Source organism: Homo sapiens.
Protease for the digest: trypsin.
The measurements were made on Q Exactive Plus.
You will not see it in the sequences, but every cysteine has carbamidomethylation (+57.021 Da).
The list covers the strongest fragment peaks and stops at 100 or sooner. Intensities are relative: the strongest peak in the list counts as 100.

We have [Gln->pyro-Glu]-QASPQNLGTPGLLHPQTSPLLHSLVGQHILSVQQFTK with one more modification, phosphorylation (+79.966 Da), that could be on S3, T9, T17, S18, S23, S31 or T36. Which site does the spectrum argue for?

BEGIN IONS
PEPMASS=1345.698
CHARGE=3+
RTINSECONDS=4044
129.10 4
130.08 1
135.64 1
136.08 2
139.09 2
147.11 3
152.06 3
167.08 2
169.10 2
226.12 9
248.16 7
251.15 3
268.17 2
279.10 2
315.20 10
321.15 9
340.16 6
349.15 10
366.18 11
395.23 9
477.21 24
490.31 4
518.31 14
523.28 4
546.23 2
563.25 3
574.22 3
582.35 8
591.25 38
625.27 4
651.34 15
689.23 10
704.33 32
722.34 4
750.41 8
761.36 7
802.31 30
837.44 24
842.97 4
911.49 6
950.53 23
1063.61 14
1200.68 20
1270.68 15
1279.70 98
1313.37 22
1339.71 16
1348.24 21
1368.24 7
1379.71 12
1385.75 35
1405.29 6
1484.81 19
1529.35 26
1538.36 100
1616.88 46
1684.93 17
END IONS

[Gln->pyro-Glu]-QAS[Phospho]PQNLGTPGLLHPQTSPLLHSLVGQHILSVQQFTK, with S3 as the site. There is a fit between b6 at 689.23 and b7 at 802.31 and S3, and none between b6 at 689.23 and b7 at 802.31 and T9. The observation of b7 at 802.31, y23 2+ at 1279.70 and y28 2+ at 1538.36 is consistent with S3 and inconsistent with T17. When tested against b7 at 802.31, y23 2+ at 1279.70 and y28 2+ at 1538.36, the placement at S3 holds and the placement at S18 does not.

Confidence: confident, 99%
Labelled peaks: 129.10 y1-H2O, 130.08 y1-NH3, 147.11 y1, 226.12 int(PQ), 248.16 y2, 251.15 int(LH), 268.17 int(PGL), 340.16 int(PQN), 349.15 b4-H3PO4, 395.23 y3, 477.21 b5-H3PO4, 518.31 int(PGLLH), 523.28 y4, 591.25 b6-H3PO4, 651.34 y5, 689.23 b6, 704.33 b7-H3PO4, 750.41 y6, 761.36 b8-H3PO4, 802.31 b7, 837.44 y7, 842.97 y15 2+, 911.49 y16 2+, 950.53 y8, 1063.61 y9, 1200.68 y10, 1270.68 y23-H2O 2+, 1279.70 y23 2+, 1348.24 y24 2+, 1379.71 b14-H3PO4, 1385.75 y12, 1484.81 y13, 1529.35 y28-H2O 2+, 1538.36 y28 2+, 1684.93 y15